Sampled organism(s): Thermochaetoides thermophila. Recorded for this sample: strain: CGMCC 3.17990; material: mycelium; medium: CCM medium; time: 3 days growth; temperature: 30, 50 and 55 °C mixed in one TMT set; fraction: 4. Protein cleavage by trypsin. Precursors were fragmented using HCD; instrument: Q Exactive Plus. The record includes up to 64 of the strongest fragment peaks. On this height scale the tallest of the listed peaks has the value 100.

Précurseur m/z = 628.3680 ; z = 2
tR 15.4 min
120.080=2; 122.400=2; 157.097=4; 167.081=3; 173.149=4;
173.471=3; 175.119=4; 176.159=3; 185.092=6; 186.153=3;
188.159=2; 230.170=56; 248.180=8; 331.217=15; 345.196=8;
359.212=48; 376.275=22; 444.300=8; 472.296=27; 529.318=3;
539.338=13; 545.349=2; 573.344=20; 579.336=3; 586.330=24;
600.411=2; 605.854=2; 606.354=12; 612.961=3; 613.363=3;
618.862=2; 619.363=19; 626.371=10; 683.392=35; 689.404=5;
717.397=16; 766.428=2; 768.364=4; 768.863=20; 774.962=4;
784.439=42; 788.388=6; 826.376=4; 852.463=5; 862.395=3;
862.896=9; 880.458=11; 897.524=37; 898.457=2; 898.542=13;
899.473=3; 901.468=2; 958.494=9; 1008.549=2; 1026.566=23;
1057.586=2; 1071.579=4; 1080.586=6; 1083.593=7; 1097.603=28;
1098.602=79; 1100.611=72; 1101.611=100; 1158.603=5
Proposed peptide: [TMT6plex]-ELTGSYK[TMT6plex] [almost certain]
PTMs: a TMT 6/10/11-plex tag on the N-terminus and a TMT 6/10/11-plex tag on K7
Calculated monoisotopic mass: 1254.7225 Da
Mass error: -0.9 ppm
Share of listed intensity explained: 43%
Backbone bonds with an ion: 6 of 6
Protein match: Probable lysine--tRNA ligase, cytoplasmic (CTHT_0044380, G0S934)
Organism: Chaetomium thermophilum
Neutral mass: 1254.721 Da
Residues whose order the peaks leave open: none
Fragment ions:
376.275	y1
539.338	y2
626.371	y3
683.392	y4
784.439	y5
897.524	y6
359.212	b1
472.296	b2
573.344	b3
717.397	b5
880.458	b6
766.428	y5-H2O
331.217	a1
444.300	a2
545.349	a3
689.404	a5
852.463	a6
619.363	precursor-H2O^2+
230.170	cleaved tag